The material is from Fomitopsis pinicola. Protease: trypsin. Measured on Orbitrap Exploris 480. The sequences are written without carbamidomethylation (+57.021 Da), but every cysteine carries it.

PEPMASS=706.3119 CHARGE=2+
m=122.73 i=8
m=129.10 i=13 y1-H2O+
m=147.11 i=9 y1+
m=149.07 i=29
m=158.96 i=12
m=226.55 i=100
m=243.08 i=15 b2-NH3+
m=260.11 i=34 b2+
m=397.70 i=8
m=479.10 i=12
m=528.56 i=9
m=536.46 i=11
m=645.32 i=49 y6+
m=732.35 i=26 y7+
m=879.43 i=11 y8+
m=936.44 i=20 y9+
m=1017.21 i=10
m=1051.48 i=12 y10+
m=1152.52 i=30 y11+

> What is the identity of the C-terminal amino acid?
K, that is, lysine.

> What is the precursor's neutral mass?
The expression (m/z − 1.00728) × 2 evaluates to 1410.609 Da.

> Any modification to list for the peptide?
Nope.

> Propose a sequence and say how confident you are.
MQTDGFSPSEGQK
Match probability: 0.99

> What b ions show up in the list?
b2.